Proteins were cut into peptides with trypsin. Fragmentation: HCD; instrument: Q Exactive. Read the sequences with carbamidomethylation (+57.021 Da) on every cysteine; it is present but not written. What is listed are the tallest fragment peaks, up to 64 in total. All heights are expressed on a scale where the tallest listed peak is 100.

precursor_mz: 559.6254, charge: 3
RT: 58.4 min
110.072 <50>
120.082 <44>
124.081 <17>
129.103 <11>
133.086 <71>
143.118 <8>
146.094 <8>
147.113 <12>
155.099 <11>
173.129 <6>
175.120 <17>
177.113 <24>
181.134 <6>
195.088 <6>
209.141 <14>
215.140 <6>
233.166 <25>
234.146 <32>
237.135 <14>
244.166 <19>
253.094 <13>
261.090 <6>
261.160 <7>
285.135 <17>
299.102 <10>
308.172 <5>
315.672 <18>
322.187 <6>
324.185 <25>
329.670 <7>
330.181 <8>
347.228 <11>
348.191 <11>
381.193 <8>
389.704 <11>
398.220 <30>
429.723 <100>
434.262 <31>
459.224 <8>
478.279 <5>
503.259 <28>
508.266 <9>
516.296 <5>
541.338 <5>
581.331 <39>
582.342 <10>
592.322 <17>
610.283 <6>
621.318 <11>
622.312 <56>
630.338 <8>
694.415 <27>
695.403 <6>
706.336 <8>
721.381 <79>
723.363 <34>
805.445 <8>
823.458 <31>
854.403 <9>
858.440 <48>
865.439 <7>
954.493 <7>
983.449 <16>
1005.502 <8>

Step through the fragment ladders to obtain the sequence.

With m/z 559.6254 and charge 3+, the precursor has a neutral mass of 1675.854 Da.

In the y series, reading runs from the C-terminus and begins at water plus a proton (19.018):
y1 147.113: +128.095 = K
y2 234.146: +87.033 = S
y3 347.228: +113.082 = L/I
y4 434.262: +87.034 = S
y5 581.331: +147.069 = F
y6 694.415: +113.084 = L/I
y7 823.458: +129.043 = E
y8 954.493: +131.035 = M
MH+ exceeds the last y ion by 722.37, corresponding to an unresolved gap

b series | from N-terminus | start H+ (1.007):
b? 478.279: +477.272 = an unresolved gap
b? 592.322: +114.043 = N
b? 723.363: +131.041 = M
b? 854.403: +131.040 = M
b? 983.449: +129.046 = E

Result: <gap 477.272>NMMELFSLSK, incomplete where a mass is shown. Each L may be isoleucine.

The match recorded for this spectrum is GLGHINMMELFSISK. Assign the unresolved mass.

477.272 = GLGHI (calculated 477.270)
Total: 1675.843 Da calculated, 1675.854 Da from the precursor.

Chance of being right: 99%
Assignments:
110.072 imm H
120.082 imm F
129.103 y(1)-H2O
143.118 a(2)
147.113 y(1)
234.146 y(2)
308.172 internal-LGH
330.181 internal-LFS-H2O
347.228 y(3)
348.191 internal-LFS
434.262 y(4)
478.279 b(5)
581.331 y(5)
592.322 b(6)
694.415 y(6)
706.336 b(7)-NH3
723.363 b(7)
805.445 y(7)-H2O
823.458 y(7)
854.403 b(8)
954.493 y(8)
983.449 b(9)